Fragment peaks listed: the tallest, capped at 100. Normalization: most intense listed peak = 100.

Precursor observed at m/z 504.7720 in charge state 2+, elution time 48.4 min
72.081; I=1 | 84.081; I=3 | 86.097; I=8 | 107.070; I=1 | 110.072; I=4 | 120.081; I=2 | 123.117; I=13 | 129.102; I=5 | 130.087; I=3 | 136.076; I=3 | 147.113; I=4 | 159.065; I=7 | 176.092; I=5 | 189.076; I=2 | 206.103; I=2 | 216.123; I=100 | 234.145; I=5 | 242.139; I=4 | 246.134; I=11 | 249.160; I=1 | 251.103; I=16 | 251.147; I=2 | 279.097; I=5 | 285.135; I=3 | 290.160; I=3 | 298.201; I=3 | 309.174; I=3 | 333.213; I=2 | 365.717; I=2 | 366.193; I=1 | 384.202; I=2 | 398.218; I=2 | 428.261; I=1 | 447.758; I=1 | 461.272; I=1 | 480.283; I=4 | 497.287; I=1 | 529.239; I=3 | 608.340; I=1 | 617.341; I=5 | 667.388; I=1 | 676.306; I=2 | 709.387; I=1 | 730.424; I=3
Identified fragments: 147.113 y1 | 461.272 y5 | 608.340 y6 | 709.387 y7 | 129.102 y1-H2O | 130.087 y1-NH3 | 72.081 immonium V | 84.081 immonium K-NH3 | 86.097 immonium L/I | 120.081 immonium F
Likeliest peptide: EGLTFSGVAK
Posterior probability: 90%
Also possible: none
Chemical formula: C45H73N11O15
Calculated mass: 1007.5288 Da
Taxon: Ectocarpus siliculosus
Precursor neutral mass: 1007.529 Da
Probable co-eluting peptide: DYLHFVSK [z=2] - 234.145 y2 | 279.097 b2 | 333.213 y3 | 480.283 y4 | 529.239 b4 | 617.341 y5 | 676.306 b5 | 730.424 y6

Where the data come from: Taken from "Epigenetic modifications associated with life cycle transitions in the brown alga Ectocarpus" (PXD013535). Material from Ectocarpus siliculosus was analysed. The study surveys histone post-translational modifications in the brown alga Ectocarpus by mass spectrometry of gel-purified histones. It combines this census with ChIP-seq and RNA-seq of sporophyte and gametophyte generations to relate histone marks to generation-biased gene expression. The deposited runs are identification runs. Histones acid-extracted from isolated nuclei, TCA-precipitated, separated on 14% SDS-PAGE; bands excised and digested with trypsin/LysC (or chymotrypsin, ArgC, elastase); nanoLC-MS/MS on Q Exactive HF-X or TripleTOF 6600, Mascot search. The sample: strain: Ec32; material: histones from isolated nuclei; extract: acid-extracted histones, SDS-PAGE gel band, protease digest. Enzymatic digestion was performed using trypsin. The measurements used Q Exactive HF-X as the mass spectrometer and HCD for fragmentation.